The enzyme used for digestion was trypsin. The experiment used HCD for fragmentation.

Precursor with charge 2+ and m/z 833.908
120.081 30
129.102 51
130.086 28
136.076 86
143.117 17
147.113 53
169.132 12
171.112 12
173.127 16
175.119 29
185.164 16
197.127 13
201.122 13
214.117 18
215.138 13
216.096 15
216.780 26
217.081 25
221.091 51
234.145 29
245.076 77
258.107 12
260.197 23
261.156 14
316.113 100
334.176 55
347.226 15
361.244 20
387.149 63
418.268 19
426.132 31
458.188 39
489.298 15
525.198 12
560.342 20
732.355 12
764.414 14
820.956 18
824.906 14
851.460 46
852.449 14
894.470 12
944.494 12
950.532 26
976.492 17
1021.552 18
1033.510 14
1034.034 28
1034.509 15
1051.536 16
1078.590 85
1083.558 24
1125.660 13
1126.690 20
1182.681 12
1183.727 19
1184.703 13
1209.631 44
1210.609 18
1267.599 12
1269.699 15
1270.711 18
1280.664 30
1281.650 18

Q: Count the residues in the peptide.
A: It contains 17 residues.

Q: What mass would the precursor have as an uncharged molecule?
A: The m/z less the proton mass (1.00728), all multiplied by 2, is 1665.801 Da.

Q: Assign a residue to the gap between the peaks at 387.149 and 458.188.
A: That is a gap of 71.039, so it matches alanine (A) (residue mass 71.037).

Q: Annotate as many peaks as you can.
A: y1 +K at 147.113, y2 +S at 234.145, y3 +L at 347.226, y4 +A at 418.268, y5 +A at 489.298, y6 +A at 560.342, y8 +YQ at 851.460, y9 +V at 950.532, y10 +A at 1021.552, y11 +G at 1078.590, y12 +M at 1209.631, y13 +A at 1280.664, b2 +DE at 245.076, b3 +A at 316.113, b4 +A at 387.149, b5 +A at 458.188, y1-H2O at 129.102, y1-NH3 at 130.086, a2 at 217.081, parent-H2O++ at 824.906, internal-AV-CO at 143.117, internal-AV at 171.112, internal-LS-CO at 173.127, internal-LS at 201.122, internal-AAA at 214.117, internal-AVY at 334.176, imm. Y at 136.076

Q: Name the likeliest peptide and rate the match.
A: DEAAAMGAVYQAAALSK (prob. 99%)

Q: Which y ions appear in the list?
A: y1, y2, y3, y4, y5, y6, y8, y9, y10, y11, y12 and y13.